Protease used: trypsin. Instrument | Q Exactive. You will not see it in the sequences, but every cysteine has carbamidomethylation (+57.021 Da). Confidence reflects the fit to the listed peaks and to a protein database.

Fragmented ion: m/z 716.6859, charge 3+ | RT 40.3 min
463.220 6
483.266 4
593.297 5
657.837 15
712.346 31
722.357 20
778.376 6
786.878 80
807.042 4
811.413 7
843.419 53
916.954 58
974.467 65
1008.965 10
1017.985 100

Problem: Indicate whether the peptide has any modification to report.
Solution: Negative.

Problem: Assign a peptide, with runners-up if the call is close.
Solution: LSDFLEEAREFVGDGGGPPR
Reliability: 99%
Other candidates: none found

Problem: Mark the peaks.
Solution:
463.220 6 b4
483.266 4 y5
593.297 5 n/a
657.837 15 y13++
712.346 31 y8
722.357 20 y14++
778.376 6 n/a
786.878 80 y15++
807.042 4 n/a
811.413 7 y9
843.419 53 y16++
916.954 58 y17++
974.467 65 y18++
1008.965 10 n/a
1017.985 100 y19++

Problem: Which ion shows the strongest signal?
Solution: m/z 1017.985 is identified as y19++, representing the last 19 residues (SDFLEEAREFVGDGGGPPR), charge 2+.

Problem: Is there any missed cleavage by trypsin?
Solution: Missed cleavage count: 1; located after R9.

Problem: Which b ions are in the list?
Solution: b4.